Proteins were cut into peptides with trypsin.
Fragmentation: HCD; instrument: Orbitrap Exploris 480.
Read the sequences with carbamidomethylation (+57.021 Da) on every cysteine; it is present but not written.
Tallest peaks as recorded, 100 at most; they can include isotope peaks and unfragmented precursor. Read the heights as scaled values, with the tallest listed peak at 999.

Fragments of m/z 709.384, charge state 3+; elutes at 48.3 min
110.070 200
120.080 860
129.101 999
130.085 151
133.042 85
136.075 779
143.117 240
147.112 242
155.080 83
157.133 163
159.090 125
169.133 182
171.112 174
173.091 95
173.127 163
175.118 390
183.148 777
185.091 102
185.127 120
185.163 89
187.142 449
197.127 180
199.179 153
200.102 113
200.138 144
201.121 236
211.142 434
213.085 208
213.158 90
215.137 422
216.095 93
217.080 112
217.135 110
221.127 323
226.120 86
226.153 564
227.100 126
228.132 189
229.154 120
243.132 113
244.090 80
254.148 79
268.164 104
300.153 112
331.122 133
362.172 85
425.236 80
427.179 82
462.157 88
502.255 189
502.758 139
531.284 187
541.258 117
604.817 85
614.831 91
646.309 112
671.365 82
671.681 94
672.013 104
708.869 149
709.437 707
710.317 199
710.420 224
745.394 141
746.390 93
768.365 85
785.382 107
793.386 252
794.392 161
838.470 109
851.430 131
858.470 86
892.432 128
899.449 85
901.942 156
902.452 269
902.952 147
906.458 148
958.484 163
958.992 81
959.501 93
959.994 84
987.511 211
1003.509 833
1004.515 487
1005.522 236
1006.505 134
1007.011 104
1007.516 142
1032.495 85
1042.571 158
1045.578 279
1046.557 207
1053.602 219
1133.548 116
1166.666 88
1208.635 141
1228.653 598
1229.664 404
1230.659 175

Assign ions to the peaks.
y_1 +R: 175.12
y_4 +NIE: 531.28
y_5 +D: 646.31
y_6 +F: 793.39
y_7 +L: 906.46
y_8 +P: 1003.51
y_8(2+): 502.26
y_10 +PK: 1228.65
y_10(2+): 614.83
y_11(2+) +L: 671.37
y_14(2+) +NDM: 851.43
y_15(2+) +T: 901.94
y_16(2+) +L: 958.48
y_17(3+) +P: 671.68
b_2 +LP: 211.14
b_7: 785.38
b_7-NH3: 768.37
a_2: 183.15
int TND: 331.12
int PLTND: 541.26
imm(F): 120.08
y_8(2+)+i: 502.76
y_17(3+)+i: 672.01
y_6+i: 794.39
y_16(2+)+i: 958.99
y_16(2+)+2i: 959.50
y_16(2+)+3i: 959.99
y_8+i: 1004.52
y_8+2i: 1005.52
y_10+i: 1229.66
y_10+2i: 1230.66

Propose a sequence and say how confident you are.
LPLTNDMLPKPLFDNIER, probability 99%